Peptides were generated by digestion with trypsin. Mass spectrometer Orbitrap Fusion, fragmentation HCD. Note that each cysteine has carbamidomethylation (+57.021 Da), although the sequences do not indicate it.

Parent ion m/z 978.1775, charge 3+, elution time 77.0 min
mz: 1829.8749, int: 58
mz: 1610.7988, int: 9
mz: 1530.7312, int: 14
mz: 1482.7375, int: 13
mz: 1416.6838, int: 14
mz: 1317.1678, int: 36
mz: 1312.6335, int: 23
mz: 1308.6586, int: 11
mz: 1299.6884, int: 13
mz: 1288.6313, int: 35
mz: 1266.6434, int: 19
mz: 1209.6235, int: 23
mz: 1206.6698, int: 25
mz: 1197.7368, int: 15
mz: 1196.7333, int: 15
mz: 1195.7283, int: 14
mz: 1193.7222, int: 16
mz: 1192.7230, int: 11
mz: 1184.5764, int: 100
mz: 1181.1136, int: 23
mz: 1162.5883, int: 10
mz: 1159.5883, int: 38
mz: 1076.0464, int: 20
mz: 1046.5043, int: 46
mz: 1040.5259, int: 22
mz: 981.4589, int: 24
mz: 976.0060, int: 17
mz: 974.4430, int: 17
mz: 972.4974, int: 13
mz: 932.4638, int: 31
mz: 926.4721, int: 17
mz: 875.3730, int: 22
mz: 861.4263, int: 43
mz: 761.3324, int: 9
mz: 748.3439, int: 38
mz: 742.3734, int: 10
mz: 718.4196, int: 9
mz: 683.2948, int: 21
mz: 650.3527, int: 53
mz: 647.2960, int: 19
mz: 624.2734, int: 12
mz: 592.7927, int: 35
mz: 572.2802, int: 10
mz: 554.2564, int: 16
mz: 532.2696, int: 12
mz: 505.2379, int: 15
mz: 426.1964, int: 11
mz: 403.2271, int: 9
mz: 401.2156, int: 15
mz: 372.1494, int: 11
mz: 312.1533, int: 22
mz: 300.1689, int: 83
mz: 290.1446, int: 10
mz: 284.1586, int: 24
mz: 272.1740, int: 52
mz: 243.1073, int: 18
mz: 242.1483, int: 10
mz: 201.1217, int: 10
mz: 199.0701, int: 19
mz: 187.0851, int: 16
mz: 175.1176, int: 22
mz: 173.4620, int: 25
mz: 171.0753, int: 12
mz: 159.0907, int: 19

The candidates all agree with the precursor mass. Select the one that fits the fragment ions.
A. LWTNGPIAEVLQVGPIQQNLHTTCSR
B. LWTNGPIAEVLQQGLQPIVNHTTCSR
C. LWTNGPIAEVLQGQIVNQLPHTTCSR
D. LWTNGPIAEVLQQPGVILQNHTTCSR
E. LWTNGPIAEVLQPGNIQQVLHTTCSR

The peptide is LWTNGPIAEVLQQGLQPIVNHTTCSR (B). Ion matches (b and y): 15 for A, 21 for B, 16 for C, 17 for D and 15 for E.

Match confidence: confident
Fragment annotation:
175.12  y1 +R
624.27  y5
761.33  y6 +H
875.37  y7 +N
974.44  y8 +V
1184.58  y10 +PI
592.79  y10 2+
1312.63  y11 +Q
1482.74  y13 +GL
1610.80  y14 +Q
926.47  y16 2+ +LQ
976.01  y17 2+ +V
1040.53  y18 2+ +E
1076.05  y19 2+ +A
1181.11  y21 2+ +PI
1209.62  y22 2+ +G
1266.64  y23 2+ +N
1317.17  y24 2+ +T
300.17  b2 +LW
401.22  b3 +T
572.28  b5 +NG
1308.66  y24-NH3 2+
272.17  a2
972.50  prec-NH3 3+
242.15  int LQ
159.09  imm W